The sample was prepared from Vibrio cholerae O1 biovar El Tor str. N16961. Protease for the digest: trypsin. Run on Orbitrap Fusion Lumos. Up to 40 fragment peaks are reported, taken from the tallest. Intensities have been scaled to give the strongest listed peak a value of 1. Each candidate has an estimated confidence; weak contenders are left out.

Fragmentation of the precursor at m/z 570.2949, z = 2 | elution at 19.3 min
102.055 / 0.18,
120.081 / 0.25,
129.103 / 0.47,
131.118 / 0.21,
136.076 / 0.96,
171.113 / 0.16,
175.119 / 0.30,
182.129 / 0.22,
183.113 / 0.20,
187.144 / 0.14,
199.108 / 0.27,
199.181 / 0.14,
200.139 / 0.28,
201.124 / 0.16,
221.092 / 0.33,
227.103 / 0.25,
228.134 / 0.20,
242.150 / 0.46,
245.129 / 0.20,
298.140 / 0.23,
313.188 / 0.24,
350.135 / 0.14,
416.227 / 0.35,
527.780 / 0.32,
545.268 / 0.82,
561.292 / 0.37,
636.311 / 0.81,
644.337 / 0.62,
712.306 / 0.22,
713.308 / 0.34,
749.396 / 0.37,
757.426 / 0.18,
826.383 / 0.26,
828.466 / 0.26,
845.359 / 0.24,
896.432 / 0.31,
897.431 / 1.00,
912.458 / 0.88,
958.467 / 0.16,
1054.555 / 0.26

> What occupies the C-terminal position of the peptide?
Arginine [R].

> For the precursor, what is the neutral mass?
1138.575 Da, where the mass equals 2 times (m/z − 1.00728).

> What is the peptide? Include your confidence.
QVYLGEQFR
Conf.: high, 99%

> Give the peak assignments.
175.119 y1+
636.311 y5+
749.396 y6+
912.458 y7+
228.134 b2+
200.139 a2+
561.292 p-H2O++
102.055 E immonium
120.081 F immonium
136.076 Y immonium